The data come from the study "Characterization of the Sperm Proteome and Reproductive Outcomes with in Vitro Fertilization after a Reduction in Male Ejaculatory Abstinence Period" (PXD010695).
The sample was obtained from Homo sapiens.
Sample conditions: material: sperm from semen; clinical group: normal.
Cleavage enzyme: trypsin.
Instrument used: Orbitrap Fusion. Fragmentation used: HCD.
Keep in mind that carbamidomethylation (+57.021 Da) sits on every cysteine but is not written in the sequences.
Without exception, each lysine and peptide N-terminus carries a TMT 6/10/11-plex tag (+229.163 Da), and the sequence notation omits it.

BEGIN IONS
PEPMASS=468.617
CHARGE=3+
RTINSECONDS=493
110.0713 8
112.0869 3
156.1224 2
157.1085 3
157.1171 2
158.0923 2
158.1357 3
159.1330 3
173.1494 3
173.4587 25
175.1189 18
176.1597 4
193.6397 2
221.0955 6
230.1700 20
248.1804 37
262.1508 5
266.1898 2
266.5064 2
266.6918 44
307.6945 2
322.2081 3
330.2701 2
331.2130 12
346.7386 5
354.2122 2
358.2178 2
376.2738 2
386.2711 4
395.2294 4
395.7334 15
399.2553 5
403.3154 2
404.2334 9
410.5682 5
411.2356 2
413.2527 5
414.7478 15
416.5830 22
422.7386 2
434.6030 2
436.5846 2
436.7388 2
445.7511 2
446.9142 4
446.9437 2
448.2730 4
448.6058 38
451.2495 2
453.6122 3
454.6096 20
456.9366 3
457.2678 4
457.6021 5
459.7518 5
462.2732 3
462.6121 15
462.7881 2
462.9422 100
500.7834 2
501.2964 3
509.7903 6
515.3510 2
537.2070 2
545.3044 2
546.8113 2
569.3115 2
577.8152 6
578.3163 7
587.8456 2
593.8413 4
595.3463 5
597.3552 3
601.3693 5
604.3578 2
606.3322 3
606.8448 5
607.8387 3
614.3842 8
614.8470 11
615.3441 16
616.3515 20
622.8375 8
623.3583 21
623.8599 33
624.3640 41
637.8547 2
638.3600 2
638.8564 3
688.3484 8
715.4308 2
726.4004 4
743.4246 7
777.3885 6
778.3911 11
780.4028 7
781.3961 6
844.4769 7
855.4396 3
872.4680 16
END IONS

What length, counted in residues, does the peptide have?
7 residues in total.

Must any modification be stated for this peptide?
No, none to report.

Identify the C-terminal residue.
R (arginine).

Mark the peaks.
175.1189 y1+ | 266.6918 y2++ | 331.2130 y3++ | 395.7334 y4++ | 509.7903 y6++ | 386.2711 b1+ | 193.6397 b1++ | 614.3842 b3+ | 307.6945 b3++ | 743.4246 b4+ | 872.4680 b5+ | 436.7388 b5++ | 157.1085 y1-H2O+ | 158.0923 y1-NH3+ | 515.3510 y2-NH3+ | 322.2081 y3-H2O++ | 451.2495 y5-H2O++ | 500.7834 y6-H2O++ | 597.3552 b3-NH3+ | 726.4004 b4-NH3+ | 855.4396 b5-NH3+ | 715.4308 a4+ | 844.4769 a5+ | 462.6121 parent-H2O+++ | 462.9422 parent-NH3+++ | 616.3515 internal EEK | 112.0869 R-NH3 immonium | 230.1700 whole tag

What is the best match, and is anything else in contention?
RVEEEKR
Posterior probability: 95%

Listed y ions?
y1, y2, y3, y4 and y6.

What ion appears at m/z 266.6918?
m/z 266.6918 is due to y2++, that is, the last 2 residues (KR), charge 2+.